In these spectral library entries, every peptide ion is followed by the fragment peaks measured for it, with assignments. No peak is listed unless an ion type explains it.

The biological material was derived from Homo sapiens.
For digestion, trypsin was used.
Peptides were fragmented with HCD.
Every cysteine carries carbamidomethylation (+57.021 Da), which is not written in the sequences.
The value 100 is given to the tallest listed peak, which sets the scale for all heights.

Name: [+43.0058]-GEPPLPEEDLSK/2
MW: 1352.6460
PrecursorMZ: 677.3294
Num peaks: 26
129.102 6 y1-H2O
130.086 4 y1-NH3
147.113 8 y1
183.149 6 int PL-CO
195.112 2 int PP
201.123 3 int LS
211.144 5 int PL
227.102 2 int EP
230.077 5 b2
234.144 5 y2
308.196 10 int PPL
327.130 8 b3
347.229 5 y3
409.199 4 y7^2
462.251 2 y4
471.172 4 int PEED
514.269 7 y9^2
553.791 2 y10-H2O^2
562.794 100 y10^2
584.259 3 int PEEDL
591.297 3 y5
799.383 3 y7-H2O
817.395 51 y7
930.479 7 y8
1027.529 21 y9
1124.584 11 y10
Confidence: 0.99

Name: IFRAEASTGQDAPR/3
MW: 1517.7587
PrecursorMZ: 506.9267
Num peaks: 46
120.081 3 immonium F
159.076 6 int AS
175.119 7 y1
186.087 10 int GQ
189.087 4 int ST
201.087 4 int AE
233.165 4 a2
255.145 4 y2-NH3
272.172 21 y2
284.646 8 y5-H2O^2
287.133 4 int TGQ
293.651 11 y5^2
309.174 4 b5^2
313.648 13 y6-NH3^2
322.161 7 y6^2
343.209 46 y3
344.693 7 b6^2
364.172 7 y7-NH3^2
372.685 12 y7^2
379.203 4 b7-H2O^2
429.727 9 b8-H2O^2
438.732 4 b8^2
458.236 100 y4
467.246 5 b9^2
500.925 4 p-H2O^3
501.258 5 p-H2O^3 isotope
504.257 5 int FRAE
531.275 4 b10^2
569.268 9 y5-NH3
586.294 40 y5
588.784 4 b11^2
617.340 16 b5
626.289 13 y6-NH3
629.812 5 y12^2
643.316 65 y6
688.377 37 b6
703.345 12 y13^2
727.344 5 y7-NH3
744.362 15 y7
747.411 4 a7
757.399 15 b7-H2O
775.409 36 b7
831.395 5 y8
858.446 5 b8-H2O
876.457 23 b8
933.481 11 b9
Confidence: 0.99